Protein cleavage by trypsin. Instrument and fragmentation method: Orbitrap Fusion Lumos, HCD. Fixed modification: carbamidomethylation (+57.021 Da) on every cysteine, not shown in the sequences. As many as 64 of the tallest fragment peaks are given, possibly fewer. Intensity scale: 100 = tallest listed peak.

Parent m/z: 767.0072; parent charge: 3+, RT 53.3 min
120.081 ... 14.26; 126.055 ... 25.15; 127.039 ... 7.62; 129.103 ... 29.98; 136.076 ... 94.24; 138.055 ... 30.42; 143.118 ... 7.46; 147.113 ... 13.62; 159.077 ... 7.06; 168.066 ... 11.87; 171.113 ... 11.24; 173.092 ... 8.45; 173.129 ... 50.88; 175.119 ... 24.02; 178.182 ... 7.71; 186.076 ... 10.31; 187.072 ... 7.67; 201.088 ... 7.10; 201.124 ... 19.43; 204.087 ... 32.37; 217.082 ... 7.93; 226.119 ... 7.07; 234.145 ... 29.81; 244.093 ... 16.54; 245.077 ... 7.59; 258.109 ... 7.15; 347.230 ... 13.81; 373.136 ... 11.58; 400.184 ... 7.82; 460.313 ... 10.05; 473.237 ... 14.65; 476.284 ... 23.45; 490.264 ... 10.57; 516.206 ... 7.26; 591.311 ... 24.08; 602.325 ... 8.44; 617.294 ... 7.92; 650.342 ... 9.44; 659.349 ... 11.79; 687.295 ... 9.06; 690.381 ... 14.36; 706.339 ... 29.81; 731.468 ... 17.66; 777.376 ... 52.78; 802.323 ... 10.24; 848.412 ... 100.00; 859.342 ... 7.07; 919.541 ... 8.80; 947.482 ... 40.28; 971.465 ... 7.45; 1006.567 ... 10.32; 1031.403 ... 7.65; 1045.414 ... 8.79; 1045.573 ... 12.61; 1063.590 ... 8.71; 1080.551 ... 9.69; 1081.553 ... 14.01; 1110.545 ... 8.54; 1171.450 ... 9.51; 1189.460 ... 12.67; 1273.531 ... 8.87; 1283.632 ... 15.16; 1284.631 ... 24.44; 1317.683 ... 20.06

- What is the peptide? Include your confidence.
  PSNTSAEDGADSGYVAADDTLSR (secure, 99%)

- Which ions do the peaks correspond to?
  y8 848.412; imm(Y) 136.076; y7 777.376; int LS-28 173.129; y9 947.482; y6 706.339; y5 591.311; y1 175.119; y4 476.284; int LS 201.124; int DGA 244.093; b13 1189.460; int AEDG 373.136; int VA 171.113; b8 802.323; b13-18 1171.450; b7 687.295; b11 1045.414; y10 1110.545; int AE-28 173.092; int DT 217.082; b4 400.184; int AD 187.072; int ED 245.077; int VA-28 143.118; int AAD 258.109; int AE 201.088; b9 859.342; int SA 159.077

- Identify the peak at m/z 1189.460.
  What appears at m/z 1189.460 is b13, namely the first 13 residues (PSNTSAEDGADSG), charge 1+.

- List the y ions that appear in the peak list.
  y1, y4, y5, y6, y7, y8, y9 and y10.

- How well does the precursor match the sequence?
  The theoretical m/z is 767.0034, which gives an error of +4.9 ppm.